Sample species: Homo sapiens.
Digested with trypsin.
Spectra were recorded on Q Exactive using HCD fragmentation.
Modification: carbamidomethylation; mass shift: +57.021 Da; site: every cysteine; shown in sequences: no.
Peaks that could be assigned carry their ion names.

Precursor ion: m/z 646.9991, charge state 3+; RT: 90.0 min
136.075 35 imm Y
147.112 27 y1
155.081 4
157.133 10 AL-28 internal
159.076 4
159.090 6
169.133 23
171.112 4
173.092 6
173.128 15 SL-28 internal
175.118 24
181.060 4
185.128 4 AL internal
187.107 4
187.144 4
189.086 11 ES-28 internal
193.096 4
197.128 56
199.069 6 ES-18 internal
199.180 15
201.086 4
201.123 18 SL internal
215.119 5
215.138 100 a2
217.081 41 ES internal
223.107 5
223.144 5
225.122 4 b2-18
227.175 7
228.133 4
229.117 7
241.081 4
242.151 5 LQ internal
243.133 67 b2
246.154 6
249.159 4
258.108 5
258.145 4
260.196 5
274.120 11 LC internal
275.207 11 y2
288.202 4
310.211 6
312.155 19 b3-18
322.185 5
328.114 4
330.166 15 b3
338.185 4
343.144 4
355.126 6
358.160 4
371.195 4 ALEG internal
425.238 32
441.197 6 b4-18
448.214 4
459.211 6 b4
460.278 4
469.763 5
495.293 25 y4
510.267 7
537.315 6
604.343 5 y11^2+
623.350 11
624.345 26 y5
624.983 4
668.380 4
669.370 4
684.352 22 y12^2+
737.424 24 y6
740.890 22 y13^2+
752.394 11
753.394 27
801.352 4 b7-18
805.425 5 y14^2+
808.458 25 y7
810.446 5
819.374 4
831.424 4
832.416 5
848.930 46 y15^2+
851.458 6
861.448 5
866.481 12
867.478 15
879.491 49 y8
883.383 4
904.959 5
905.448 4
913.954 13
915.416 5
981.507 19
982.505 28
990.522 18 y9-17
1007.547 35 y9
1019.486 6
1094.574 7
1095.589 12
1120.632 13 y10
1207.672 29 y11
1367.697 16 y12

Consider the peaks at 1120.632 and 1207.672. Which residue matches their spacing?
Gap: 87.040 | Match: serine (S) | Residue mass: 87.032

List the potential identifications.
* LESELCSLQAALEGYKK 99%

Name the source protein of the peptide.
Keratin, type II cuticular Hb2 (KRT82, Q9NSB4), residues 190 to 206.

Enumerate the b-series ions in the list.
b2, b3 and b4.